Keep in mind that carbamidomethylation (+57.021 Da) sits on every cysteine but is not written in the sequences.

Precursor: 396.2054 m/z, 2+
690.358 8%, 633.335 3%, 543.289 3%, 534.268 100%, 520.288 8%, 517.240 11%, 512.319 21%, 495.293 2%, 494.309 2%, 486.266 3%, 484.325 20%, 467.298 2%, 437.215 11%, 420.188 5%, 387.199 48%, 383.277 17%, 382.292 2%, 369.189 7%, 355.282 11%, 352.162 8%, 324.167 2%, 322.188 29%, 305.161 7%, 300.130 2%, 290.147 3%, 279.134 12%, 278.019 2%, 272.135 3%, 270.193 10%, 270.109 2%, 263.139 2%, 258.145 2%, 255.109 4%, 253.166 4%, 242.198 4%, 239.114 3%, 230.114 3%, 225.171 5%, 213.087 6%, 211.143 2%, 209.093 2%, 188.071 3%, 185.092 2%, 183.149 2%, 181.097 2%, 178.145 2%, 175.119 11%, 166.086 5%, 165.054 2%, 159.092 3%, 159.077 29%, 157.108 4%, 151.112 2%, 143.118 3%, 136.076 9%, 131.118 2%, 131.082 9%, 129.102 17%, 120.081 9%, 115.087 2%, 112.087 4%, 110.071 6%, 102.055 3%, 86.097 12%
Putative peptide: TGVPDRF (prob. 0.99)
Modified residues: none
Intensity explained: 55%
Backbone bonds with an ion: 6 of 6
Order not shown by the fragments: none
Annotated peaks:
690.358 8% y6, 633.335 3% y5, 543.289 3% ?, 534.268 100% y4, 520.288 8% ?, 517.240 11% y4-NH3, 512.319 21% ?, 495.293 2% ?, 494.309 2% ?, 486.266 3% ?, 484.325 20% ?, 467.298 2% ?, 437.215 11% y3, 420.188 5% y3-NH3, 387.199 48% parent-H2O²⁺, 383.277 17% ?, 382.292 2% ?, 369.189 7% int. PDR, 355.282 11% ?, 352.162 8% ?, 324.167 2% ?, 322.188 29% y2, 305.161 7% y2-NH3, 300.130 2% ?, 290.147 3% ?, 279.134 12% ?, 278.019 2% ?, 272.135 3% int. DR, 270.193 10% ?, 270.109 2% ?, 263.139 2% ?, 258.145 2% b3, 255.109 4% ?, 253.166 4% ?, 242.198 4% ?, 239.114 3% ?, 230.114 3% ?, 225.171 5% ?, 213.087 6% int. PD, 211.143 2% ?, 209.093 2% ?, 188.071 3% ?, 185.092 2% int. PD-CO, 183.149 2% ?, 181.097 2% ?, 178.145 2% ?, 175.119 11% ?, 166.086 5% y1, 165.054 2% ?, 159.092 3% ?, 159.077 29% b2, 157.108 4% ?, 151.112 2% ?, 143.118 3% ?, 136.076 9% ?, 131.118 2% ?, 131.082 9% a2, 129.102 17% ?, 120.081 9% imm. F, 115.087 2% ?, 112.087 4% imm. R-NH3, 110.071 6% ?, 102.055 3% ?, 86.097 12% ?

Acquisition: Sample origin: Caenorhabditis elegans. Recorded for this sample: strain: syp-4::ha(ie29); gfp::cosa-1(meIs8); genotype: HA-tagged SYP-4, GFP-tagged COSA-1; material: meiotic nuclei from germline; time: young adult (48 hours after L1); medium: peptone-enriched nematode growth medium with E. coli OP50; treatment: bait: anti-HA antibody (SYP-4::HA); extract: anti-HA immunoprecipitation, in-gel digestion. Digestion: chymotrypsin.